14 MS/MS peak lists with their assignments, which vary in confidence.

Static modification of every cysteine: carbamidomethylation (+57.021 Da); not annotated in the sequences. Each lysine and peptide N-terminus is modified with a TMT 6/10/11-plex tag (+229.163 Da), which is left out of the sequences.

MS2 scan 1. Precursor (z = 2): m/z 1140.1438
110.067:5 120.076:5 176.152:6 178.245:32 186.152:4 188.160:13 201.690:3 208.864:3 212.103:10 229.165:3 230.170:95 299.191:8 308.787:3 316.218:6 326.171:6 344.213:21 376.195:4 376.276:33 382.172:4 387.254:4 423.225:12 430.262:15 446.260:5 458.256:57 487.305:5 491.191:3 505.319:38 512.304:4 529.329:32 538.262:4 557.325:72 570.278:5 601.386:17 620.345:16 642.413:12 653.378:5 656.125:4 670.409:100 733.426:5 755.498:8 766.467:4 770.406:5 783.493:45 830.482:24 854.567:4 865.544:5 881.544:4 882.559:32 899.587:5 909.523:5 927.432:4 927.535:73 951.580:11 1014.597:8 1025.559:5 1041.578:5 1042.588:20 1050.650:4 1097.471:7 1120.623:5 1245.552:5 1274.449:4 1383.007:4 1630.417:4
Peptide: NNVLIVCVPNPPIDEK (prob. 0.99)
PTMs: only the fixed ones
Bond coverage: 14 of 15
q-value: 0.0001
Source protein: Nuclear pore complex protein Nup50 (NUP50, Q9UKX7)
Observed mass: 2278.273 Da
Order taken from the database: V8-P9
Interpreted peaks:
670.409	b4+
230.170	tag ion
927.535	y6+
557.325	b3+
458.256	b2+
783.493	b5+
505.319	y2+
376.276	y1+
882.559	b6+
529.329	a3+
830.482	y5+
344.213	b1+
1042.588	b7+
620.345	y3+
430.262	a2+
423.225	internal PPID
642.413	a4+
212.103	internal PN
755.498	a5+
1014.597	a7+
316.218	a1+
326.171	internal PID
1041.578	y7+
733.426	y4+
653.378	b4-NH3+
487.305	y2-H2O+
1025.559	b7-NH3+
909.523	y6-H2O+
1120.623	y8-H2O+
854.567	a6+
766.467	b5-NH3+

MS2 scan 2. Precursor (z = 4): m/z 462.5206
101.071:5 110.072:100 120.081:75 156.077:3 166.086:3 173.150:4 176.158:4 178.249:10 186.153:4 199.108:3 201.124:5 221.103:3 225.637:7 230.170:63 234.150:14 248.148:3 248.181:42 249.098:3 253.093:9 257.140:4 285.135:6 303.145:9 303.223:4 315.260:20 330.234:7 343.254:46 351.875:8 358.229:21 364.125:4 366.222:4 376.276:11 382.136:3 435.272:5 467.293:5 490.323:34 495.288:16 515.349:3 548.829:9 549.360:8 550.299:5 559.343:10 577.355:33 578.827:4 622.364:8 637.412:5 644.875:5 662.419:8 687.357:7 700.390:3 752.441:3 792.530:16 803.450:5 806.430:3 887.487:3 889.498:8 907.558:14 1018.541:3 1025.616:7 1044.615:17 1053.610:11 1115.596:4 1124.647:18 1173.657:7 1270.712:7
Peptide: IFSPEHDIFRK (prob. 0.99)
PTMs: only the fixed ones
Bond coverage: 8 of 10
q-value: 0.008
Source protein: Long-chain specific acyl-CoA dehydrogenase, mitochondrial (ACADL, P28330)
Observed mass: 1846.053 Da
Order taken from the database: I8-R10
Interpreted peaks:
110.072	H immonium
120.081	F immonium
230.170	tag ion
343.254	b1+
490.323	b2+
577.355	b3+
315.260	a1+
1044.615	y6+
792.530	y4+
907.558	y5+
376.276	y1+
559.343	b3-H2O+
253.093	internal HD
549.360	a3+
662.419	y3-NH3+
1173.657	y7+
1270.712	y8+
803.450	b5+
364.125	internal EHD-H2O
382.136	internal EHD
515.349	y2-NH3+

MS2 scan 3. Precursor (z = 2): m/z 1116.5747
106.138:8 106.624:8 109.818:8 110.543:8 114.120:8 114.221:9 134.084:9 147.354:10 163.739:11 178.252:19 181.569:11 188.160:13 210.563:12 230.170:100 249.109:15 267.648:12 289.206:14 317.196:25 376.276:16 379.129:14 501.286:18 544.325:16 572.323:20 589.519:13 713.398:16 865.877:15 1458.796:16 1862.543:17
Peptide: SPSAPAATSSASSSTSSYK (prob. 0.90)
PTMs: only the fixed ones
Bond coverage: 5 of 18
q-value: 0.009
Source protein: Leucine-rich repeat-containing protein 41 (LRRC41, Q15345)
Observed mass: 2231.135 Da
Order taken from the database: P2-S3, P5-T15, S16-Y18
Interpreted peaks:
230.170	tag ion
317.196	b1+
572.323	b4+
501.286	b3+
544.325	a4+
713.398	y4+
376.276	y1+
289.206	a1+

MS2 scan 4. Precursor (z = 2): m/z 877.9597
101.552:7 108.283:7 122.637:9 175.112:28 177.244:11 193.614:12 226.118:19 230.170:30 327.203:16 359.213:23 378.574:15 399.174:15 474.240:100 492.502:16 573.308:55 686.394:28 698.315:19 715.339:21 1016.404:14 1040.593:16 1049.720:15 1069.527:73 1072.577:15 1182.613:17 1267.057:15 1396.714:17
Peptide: EDVIPSGIPQAEDR (prob. 0.90)
PTMs: only the fixed ones
Bond coverage: 5 of 13
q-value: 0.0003
Source protein: Nesprin-1 (SYNE1, Q8NF91)
Observed mass: 1753.905 Da
Order taken from the database: P5-I8, P9-R14
Interpreted peaks:
474.240	b2+
1069.527	y10+
573.308	b3+
230.170	tag ion
686.394	b4+
359.213	b1+
715.339	y6+
698.315	y6-NH3+
226.118	internal PQ
1396.714	y13+
1182.613	y11+
1040.593	b8+

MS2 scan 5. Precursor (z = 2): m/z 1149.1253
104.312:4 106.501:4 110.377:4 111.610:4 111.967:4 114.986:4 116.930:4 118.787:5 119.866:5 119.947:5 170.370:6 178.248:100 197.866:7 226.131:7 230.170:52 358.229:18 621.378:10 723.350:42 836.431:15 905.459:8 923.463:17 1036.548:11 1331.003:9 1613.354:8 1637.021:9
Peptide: QSYDISIVAQVDQTGSK (prob. 0.90)
PTMs: only the fixed ones
Bond coverage: 6 of 16
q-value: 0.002
Source protein: Histone-arginine methyltransferase CARM1 (CARM1, Q86X55)
Observed mass: 2296.236 Da
Order taken from the database: S2-D4, V8-Q13, T14-K17
Interpreted peaks:
230.170	tag ion
723.350	b4+
358.229	b1+
923.463	b6+
836.431	b5+
1036.548	b7+
621.378	y4+
905.459	b6-H2O+

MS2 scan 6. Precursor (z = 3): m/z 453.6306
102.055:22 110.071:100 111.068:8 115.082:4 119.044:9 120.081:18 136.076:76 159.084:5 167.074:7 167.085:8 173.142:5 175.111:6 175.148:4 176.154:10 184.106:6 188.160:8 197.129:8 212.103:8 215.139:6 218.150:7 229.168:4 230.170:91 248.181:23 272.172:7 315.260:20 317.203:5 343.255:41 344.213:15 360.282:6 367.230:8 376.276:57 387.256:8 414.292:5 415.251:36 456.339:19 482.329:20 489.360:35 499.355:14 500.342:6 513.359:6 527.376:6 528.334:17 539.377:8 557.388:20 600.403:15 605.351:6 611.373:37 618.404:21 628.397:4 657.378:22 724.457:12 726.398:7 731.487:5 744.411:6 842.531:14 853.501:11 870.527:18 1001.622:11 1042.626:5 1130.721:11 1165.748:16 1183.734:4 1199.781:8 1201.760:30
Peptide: IREIELK (prob. 0.70); else LREIELK (prob. 0.25)
These differ only by I and L, which have the same mass.
Observed mass: 1357.870 Da
Interpreted peaks under the best match:
230.170	tag ion
376.276	y1+
343.255	b1+
611.373	b3-NH3+
489.360	y2+
102.055	E immonium
618.404	y3+
482.329	b2-NH3+
315.260	a1+
870.527	b5+
600.403	a3+
842.531	a5+
499.355	b2+
724.457	b4-NH3+
853.501	b5-NH3+
731.487	y4+
628.397	b3+

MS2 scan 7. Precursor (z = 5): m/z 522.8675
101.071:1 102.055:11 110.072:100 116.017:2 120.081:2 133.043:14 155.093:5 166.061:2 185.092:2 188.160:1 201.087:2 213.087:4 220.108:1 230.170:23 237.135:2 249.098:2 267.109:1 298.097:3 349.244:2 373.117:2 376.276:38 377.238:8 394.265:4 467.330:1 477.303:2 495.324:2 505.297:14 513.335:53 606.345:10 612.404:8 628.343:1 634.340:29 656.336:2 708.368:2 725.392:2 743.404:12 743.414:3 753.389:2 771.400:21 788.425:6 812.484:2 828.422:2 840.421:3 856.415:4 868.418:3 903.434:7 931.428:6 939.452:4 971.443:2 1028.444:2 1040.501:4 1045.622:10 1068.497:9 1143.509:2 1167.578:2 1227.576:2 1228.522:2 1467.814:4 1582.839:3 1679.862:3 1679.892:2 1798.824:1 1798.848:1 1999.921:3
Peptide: FQEHCPDLERQEAEVHK (prob. 0.99)
PTMs: only the fixed ones
Bond coverage: 11 of 16
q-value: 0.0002
Source protein: Periplakin (PPL, O60437)
Observed mass: 2609.301 Da
Order taken from the database: L8-E12, A13-E14
Interpreted peaks:
110.072	H immonium
513.335	y2+
376.276	y1+
634.340	b3+
230.170	tag ion
771.400	b4+
133.043	C(cam) immonium
505.297	b2+
743.404	a4+
102.055	E immonium
606.345	a3+
612.404	y3+
377.238	b1+
903.434	a5+
931.428	b5+
213.087	internal PD
1467.814	y10+
1040.501	b15-H2O++
1582.839	y11+
298.097	internal HC
1679.892	y12+
1143.509	b7+
477.303	a2+
237.135	internal VH
349.244	a1+
495.324	y2-H2O+
120.081	F immonium
812.484	y5+
373.117	internal CPD
185.092	internal PD-CO
201.087	internal EA
753.389	b4-H2O+
249.098	internal EH-H2O
1798.848	b12+
267.109	internal EH
101.071	Q immonium

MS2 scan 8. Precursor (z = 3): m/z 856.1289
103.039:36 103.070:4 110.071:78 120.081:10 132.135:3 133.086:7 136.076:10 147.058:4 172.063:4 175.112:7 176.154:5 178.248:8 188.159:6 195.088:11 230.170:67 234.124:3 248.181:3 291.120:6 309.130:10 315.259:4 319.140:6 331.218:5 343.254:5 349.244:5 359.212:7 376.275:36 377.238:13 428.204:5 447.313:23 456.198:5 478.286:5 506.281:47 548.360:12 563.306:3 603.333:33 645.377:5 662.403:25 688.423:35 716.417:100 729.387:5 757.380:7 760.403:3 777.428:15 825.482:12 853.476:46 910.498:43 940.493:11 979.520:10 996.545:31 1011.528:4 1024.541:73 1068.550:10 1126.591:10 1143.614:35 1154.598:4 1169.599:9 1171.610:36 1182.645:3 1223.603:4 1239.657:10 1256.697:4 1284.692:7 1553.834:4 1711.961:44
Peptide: FEPIHGNFLLTGAYDNTAK (prob. 0.99)
PTMs: only the fixed ones
Bond coverage: 18 of 18
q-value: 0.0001
Source protein: U4/U6 small nuclear ribonucleoprotein Prp4 (PRPF4, O43172)
Observed mass: 2565.365 Da
Order taken from the database: none
Interpreted peaks:
716.417	b4+
110.071	H immonium
1024.541	b7+
230.170	tag ion
506.281	b2+
853.476	b5+
910.498	b6+
1171.610	b8+
376.275	y1+
688.423	a4+
1143.614	a8+
603.333	b3+
996.545	a7+
662.403	y4+
447.313	y2+
777.428	y5+
377.238	b1+
548.360	y3+
825.482	a5+
940.493	y6+
195.088	internal HG
309.130	internal HGN
1068.550	y8+
120.081	F immonium
136.076	Y immonium
1169.599	y9+
1284.692	b9+
319.140	internal GNF
478.286	a2+
645.377	y4-NH3+
456.198	internal HGNF
349.244	a1+
1011.528	y7+
1256.697	a9+
760.403	y5-NH3+

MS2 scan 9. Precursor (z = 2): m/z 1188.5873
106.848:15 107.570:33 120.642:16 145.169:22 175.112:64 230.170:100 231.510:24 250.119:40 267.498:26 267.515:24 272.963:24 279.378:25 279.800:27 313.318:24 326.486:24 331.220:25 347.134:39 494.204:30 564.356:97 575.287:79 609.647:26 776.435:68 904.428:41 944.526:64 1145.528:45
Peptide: TEDSNAGNSGGNVPAPDSTK (prob. 0.90)
PTMs: only the fixed ones
Bond coverage: 6 of 19
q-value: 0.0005
Source protein: Golgin subfamily A member 3 (GOLGA3, Q08378)
Observed mass: 2375.160 Da
Order taken from the database: E2-D3, S4-G7, N8-V13, P14-A15, P16-D17, S18-K20
Interpreted peaks:
230.170	tag ion
564.356	y3+
575.287	b3+
776.435	y5+
944.526	y7+
904.428	b7+
331.220	b1+

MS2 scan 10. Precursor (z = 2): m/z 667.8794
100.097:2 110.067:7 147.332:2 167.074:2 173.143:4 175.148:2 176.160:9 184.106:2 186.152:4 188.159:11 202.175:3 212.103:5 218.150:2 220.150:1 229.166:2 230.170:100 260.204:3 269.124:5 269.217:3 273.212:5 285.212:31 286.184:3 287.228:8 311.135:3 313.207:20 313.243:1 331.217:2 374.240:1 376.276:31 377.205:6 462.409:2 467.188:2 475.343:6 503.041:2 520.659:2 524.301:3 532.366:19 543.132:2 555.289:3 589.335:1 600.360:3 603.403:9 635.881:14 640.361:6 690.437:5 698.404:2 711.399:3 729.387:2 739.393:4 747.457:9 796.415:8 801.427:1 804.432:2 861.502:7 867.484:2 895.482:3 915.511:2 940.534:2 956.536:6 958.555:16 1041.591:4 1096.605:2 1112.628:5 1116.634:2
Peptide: M[+15.9949]PNGSAGVK (prob. 0.99)
PTMs: oxidation on M1
Bond coverage: 8 of 8
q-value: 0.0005
Source protein: Heat shock 70 kDa protein 4L (HSPA4L, O95757)
Observed mass: 1333.744 Da
Order taken from the database: none
Interpreted peaks:
230.170	tag ion
376.276	y1+
532.366	y3+
958.555	y8+
635.881	p-CH4SO++
747.457	y6+
603.403	y4+
796.415	b7-CH4SO+
861.502	y7+
475.343	y2+
377.205	b1+
690.437	y5+
269.124	internal PNG
739.393	b6-CH4SO+
524.301	b3-CH4SO+
895.482	b8-CH4SO+
940.534	y8-H2O+

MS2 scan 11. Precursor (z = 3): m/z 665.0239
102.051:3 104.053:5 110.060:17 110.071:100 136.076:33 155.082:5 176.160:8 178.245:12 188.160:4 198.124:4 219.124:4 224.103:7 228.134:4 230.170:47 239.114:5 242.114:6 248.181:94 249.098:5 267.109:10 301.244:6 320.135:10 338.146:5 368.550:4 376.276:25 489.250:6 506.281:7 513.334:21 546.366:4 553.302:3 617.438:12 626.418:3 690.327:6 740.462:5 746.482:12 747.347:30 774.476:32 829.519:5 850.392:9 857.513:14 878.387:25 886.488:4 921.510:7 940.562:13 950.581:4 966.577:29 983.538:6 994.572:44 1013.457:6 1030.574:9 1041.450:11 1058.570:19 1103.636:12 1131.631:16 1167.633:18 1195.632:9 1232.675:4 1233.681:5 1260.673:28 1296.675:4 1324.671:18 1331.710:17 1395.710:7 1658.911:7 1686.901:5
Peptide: SGDSGGGMYVINLHK (prob. 0.99)
PTMs: only the fixed ones
Bond coverage: 9 of 14
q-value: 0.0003
Source protein: DNA-directed RNA polymerase III subunit RPC3 (POLR3C, Q9BUI4)
Observed mass: 1992.050 Da
Order taken from the database: S1-D3, S4-G6, V10-I11
Interpreted peaks:
110.071	H immonium
230.170	tag ion
136.076	Y immonium
747.347	b7+
878.387	b8+
376.276	y1+
513.334	y2+
1041.450	b9+
850.392	a8+
690.327	b6+
489.250	b3+
1013.457	a9+
104.053	M immonium
740.462	y4+
626.418	y3+

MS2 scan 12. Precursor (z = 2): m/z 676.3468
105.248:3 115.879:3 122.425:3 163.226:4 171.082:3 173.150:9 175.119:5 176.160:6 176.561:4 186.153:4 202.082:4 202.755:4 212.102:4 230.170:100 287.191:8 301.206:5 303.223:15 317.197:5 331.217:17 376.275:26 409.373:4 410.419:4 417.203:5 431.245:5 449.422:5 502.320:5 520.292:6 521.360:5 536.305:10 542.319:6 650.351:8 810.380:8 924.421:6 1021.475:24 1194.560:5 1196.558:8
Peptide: TPNCNCK (prob. 0.99)
PTMs: only the fixed ones
Bond coverage: 6 of 6
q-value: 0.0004
Source protein: Folliculin-interacting protein 1 (FNIP1, Q8TF40)
Observed mass: 1350.679 Da
Order taken from the database: none
Interpreted peaks:
230.170	tag ion
376.275	y1+
1021.475	y6+
331.217	b1+
303.223	a1+
536.305	y2+
810.380	y4+
650.351	y3+
924.421	y5+
542.319	b3+

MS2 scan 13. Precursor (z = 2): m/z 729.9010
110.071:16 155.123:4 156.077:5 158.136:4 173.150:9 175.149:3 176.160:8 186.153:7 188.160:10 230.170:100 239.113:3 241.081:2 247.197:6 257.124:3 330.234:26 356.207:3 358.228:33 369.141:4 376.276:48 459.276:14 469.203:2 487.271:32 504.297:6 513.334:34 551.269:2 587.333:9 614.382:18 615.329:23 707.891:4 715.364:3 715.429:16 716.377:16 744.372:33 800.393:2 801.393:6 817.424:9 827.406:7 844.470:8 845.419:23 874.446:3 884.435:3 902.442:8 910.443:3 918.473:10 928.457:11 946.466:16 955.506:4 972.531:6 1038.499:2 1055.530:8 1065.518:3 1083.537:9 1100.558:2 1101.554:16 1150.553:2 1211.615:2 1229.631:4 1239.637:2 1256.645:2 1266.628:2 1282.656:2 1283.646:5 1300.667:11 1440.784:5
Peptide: QEQETTHK (prob. 0.99)
PTMs: only the fixed ones
Bond coverage: 7 of 7
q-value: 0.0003
Source protein: Cullin-1 (CUL1, Q13616)
Observed mass: 1457.787 Da
Order taken from the database: none
Interpreted peaks:
230.170	tag ion
376.276	y1+
513.334	y2+
744.372	b4+
358.228	b1+
487.271	b2+
330.234	a1+
845.419	b5+
615.329	b3+
614.382	y3+
715.429	y4+
946.466	b6+
716.377	a4+
110.071	H immonium
459.276	a2+
928.457	b6-H2O+
918.473	a6+
817.424	a5+
587.333	a3+
844.470	y5+
827.406	b5-H2O+
972.531	y6+
955.506	y6-NH3+
1065.518	b7-H2O+
239.113	internal TH
469.203	internal ETTH

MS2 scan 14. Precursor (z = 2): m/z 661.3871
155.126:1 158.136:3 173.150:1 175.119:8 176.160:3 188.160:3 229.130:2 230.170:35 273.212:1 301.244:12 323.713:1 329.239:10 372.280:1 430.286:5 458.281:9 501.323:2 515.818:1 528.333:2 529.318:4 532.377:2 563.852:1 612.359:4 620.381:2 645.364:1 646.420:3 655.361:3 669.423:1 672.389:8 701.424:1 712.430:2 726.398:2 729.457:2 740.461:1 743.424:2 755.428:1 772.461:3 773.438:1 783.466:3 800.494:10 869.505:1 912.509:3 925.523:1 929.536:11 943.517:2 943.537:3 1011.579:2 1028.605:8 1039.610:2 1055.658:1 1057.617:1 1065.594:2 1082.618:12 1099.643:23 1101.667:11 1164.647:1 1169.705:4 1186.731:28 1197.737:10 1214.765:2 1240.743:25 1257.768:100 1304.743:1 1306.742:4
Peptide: VEAM[+15.9949]NKR (prob. 0.90)
PTMs: oxidation on M4
Bond coverage: 6 of 6
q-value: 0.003
Source protein: X-ray repair cross-complementing protein 6 (XRCC6, P12956)
Observed mass: 1320.760 Da
Order taken from the database: none
Interpreted peaks:
230.170	tag ion
301.244	a1+
929.536	y6-CH4SO+
800.494	y5-CH4SO+
329.239	b1+
458.281	b2+
175.119	y1+
430.286	a2+
529.318	b3+
612.359	b4-CH4SO+
646.420	y3+
729.457	y4-CH4SO+
726.398	b5-CH4SO+
532.377	y2+
501.323	a3+

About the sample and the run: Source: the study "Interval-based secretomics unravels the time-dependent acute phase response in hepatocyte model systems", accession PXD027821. Species: Homo sapiens. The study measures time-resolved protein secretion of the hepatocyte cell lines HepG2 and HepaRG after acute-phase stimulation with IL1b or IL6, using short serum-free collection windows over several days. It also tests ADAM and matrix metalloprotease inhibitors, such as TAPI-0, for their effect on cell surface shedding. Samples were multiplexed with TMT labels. Digestion: trypsin. Instrument: Q Exactive.